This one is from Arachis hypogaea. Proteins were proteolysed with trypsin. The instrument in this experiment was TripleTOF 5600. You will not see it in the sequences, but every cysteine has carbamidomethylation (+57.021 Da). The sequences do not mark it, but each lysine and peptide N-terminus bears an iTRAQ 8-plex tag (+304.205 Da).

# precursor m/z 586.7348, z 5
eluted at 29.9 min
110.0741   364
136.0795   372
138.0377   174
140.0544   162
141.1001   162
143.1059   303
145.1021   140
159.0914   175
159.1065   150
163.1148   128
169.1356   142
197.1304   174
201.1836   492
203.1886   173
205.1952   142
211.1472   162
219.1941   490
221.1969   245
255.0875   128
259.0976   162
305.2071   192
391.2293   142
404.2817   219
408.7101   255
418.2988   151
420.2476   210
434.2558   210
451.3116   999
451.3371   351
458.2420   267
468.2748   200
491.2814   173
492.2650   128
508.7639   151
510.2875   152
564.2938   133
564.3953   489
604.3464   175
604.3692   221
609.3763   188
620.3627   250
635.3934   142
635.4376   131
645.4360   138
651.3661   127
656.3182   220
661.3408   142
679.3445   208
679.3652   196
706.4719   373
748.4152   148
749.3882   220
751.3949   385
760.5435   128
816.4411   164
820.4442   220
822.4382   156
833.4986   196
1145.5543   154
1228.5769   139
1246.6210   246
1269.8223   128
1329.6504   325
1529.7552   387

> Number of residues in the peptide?
Peptide length = 22 residues.

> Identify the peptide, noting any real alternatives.
DATSHVTETTVTLPPITTPVIK (prob. 0.99)

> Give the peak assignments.
451.31  y1
564.40  y2
1529.76  b12-H2O
110.07  Imm-H
1329.65  b10-H2O
458.24  b6²⁺
408.71  b5²⁺
1246.62  b9
420.25  b1
679.37  b4
491.28  b2
1145.55  b8
510.29  internal PPITT
508.76  b7²⁺
661.34  b4-H2O
564.29  b8-H2O²⁺
1269.82  y9

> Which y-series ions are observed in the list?
y1, y2 and y9.

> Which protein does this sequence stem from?
Uncharacterized protein (Ahy_A09g046218, A0A445BP91), residues 97 to 118 (shared; other genes: 1).

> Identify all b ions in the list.
b1, b2, b4, b5, b6, b7, b8 and b9.